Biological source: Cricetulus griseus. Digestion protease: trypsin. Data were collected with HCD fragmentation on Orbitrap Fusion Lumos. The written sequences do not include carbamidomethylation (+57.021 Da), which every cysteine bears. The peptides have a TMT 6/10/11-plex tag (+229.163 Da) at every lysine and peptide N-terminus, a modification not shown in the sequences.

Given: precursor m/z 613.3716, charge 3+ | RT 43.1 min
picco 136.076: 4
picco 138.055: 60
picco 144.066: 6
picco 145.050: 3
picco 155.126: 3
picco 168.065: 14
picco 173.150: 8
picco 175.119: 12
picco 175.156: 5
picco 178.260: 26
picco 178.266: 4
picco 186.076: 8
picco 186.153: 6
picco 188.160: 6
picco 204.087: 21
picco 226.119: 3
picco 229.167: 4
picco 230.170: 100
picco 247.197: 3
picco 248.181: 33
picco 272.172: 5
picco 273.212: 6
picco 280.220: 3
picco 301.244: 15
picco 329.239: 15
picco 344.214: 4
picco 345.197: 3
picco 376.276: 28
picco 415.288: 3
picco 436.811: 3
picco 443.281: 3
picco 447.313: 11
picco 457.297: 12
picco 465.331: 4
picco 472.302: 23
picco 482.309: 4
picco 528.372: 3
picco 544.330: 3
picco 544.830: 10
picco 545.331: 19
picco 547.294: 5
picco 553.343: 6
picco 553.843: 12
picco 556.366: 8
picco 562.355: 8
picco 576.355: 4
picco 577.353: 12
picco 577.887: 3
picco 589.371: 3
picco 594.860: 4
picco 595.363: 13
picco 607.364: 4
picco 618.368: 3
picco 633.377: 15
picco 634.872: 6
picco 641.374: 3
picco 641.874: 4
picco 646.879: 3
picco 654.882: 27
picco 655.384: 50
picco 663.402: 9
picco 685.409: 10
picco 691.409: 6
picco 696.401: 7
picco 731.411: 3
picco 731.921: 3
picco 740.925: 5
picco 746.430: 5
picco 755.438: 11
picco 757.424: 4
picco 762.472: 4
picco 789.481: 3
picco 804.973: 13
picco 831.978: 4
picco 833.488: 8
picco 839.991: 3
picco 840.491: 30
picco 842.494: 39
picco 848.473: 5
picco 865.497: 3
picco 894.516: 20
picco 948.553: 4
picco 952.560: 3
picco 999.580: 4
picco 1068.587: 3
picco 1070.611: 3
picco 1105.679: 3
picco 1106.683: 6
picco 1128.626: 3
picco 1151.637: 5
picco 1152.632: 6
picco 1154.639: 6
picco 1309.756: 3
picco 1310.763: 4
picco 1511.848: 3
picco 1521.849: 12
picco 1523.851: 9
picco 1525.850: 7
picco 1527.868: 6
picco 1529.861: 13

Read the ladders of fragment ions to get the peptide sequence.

Precursor (3+) at m/z 613.3716: neutral mass 1837.093 Da.

Beginning at water plus a proton (19.018), read the y ions from the C-terminus:
y1 376.276: +357.258 = K(+229.16)
y2 447.313: +71.037 = A
y3 576.355: +129.042 = E
y4 633.377: +57.022 = G
Last y -> MH+ (whole peptide): 1204.72 = a gap, not read here

b ions in order from the N-terminus, measured from a proton (1.007):
b1 329.239: +328.232 = V with the terminal +229.16
b2 457.297: +128.058 = Q
b3 556.366: +99.069 = V
b4 685.409: +129.043 = E
b5 848.473: +163.064 = Y

Between the cleavages of b 848.473 and y 633.377, by the precursor mass: 357.26 = K(+229.16)

The matched sequence, VQVEYKGEAK, has a theoretical mass of 1837.092 Da.

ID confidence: 0.99
Fragment assignments: 136.076 = Y immonium; 230.170 = tag ion; 301.244 = a1; 329.239 = b1; 376.276 = y1; 447.313 = y2; 457.297 = b2; 528.372 = a3; 556.366 = b3; 576.355 = y3; 577.353 = y6++; 594.860 = b6-NH3++; 607.364 = parent-H2O+++; 633.377 = y4; 641.874 = y7++; 685.409 = b4; 691.409 = y8++; 696.401 = b8++; 731.921 = b9++; 746.430 = y9-H2O++; 755.438 = y9++; 848.473 = b5